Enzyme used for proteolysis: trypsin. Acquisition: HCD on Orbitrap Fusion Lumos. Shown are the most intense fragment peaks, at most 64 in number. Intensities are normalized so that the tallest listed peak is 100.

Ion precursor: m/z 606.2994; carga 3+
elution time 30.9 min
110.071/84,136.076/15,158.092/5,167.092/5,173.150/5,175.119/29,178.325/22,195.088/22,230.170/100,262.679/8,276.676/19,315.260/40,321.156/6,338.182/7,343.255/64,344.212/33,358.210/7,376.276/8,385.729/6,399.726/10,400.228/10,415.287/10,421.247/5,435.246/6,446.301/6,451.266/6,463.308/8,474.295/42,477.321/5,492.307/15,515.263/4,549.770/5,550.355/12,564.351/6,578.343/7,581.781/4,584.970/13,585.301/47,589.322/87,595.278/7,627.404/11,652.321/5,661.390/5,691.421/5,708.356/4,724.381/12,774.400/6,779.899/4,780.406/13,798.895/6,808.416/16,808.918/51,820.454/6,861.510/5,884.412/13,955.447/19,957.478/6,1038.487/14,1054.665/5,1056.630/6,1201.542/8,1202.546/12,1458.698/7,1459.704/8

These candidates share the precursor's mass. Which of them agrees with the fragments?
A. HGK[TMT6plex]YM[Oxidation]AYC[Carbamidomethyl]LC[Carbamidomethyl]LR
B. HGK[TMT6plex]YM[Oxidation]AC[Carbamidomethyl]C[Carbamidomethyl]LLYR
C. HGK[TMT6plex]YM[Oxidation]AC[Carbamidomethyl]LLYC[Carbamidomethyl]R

Result: B, HGK[TMT6plex]YM[Oxidation]AC[Carbamidomethyl]C[Carbamidomethyl]LLYR. b and y ions matched in the spectrum: 6 for A, 10 for B and 7 for C.

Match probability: 0.99
Marked peaks: 175.119 is y1, 338.182 is y2, 451.266 is y3, 564.351 is y4, 724.381 is y5, 884.412 is y6, 955.447 is y7, 195.088 is b2, 276.676 is b3++, 358.210 is b4++, 158.092 is y1-NH3, 321.156 is y2-NH3, 1038.487 is y8-CH4SO, 1201.542 is y9-CH4SO, 167.092 is a2, 584.970 is precursor-CH4SO+++, 110.071 is imm. H, 136.076 is imm. Y, 230.170 is cleaved tag, 1202.546 is y9-CH4SO isotope